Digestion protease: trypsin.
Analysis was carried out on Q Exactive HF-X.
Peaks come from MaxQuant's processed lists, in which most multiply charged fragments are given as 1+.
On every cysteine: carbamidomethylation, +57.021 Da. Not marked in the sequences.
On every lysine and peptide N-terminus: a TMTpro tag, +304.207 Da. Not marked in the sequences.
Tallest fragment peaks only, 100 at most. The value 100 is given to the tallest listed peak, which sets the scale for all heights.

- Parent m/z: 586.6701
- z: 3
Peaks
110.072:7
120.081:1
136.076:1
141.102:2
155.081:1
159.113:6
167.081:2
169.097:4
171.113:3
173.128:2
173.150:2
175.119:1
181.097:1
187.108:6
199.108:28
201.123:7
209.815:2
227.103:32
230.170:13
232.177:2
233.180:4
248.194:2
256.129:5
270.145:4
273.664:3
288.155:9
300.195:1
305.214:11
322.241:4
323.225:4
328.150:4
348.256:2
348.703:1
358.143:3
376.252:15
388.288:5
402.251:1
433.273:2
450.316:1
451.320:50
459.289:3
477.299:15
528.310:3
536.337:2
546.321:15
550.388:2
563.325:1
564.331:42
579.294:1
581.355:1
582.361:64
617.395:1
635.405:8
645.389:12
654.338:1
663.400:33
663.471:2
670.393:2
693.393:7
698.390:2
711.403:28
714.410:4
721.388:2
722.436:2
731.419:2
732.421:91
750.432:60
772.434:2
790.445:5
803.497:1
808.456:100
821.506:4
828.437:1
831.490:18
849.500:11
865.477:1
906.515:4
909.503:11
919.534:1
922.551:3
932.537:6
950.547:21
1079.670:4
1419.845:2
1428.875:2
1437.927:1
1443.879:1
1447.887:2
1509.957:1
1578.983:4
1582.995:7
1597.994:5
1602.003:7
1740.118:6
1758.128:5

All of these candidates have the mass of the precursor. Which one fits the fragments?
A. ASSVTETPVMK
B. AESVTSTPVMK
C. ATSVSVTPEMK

ATSVSVTPEMK, option C. b and y ions with a match: 4 for A, 3 for B and 12 for C.

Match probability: 0.99
Peak assignments:
  808.456 y4
  732.421 b5-H2O
  582.361 y2
  750.432 b5
  451.320 y1
  564.331 b3
  663.400 b4
  227.103 int PE
  199.108 int TP
  711.403 y3
  950.547 b7
  831.490 b6-H2O
  477.299 b2
  546.321 b3-H2O
  376.252 b1
  645.389 b4-H2O
  849.500 b6
  909.503 y5
  305.214 intact tag
  288.155 int TSV
  635.405 a4
  201.123 int VT
  693.393 y3-H2O
  159.113 int SV-CO
  187.108 int SV
  932.537 b7-H2O
  790.445 y4-H2O
  821.506 a6
  169.097 int SV-H2O
  328.150 int TPE
  270.145 int TSV-H2O
  171.113 int TP-CO
  459.289 b2-H2O
  922.551 a7
  358.143 int PEM
  722.436 a5
  348.256 a1
  536.337 a3
  173.128 int VT-CO
  181.097 int TP-H2O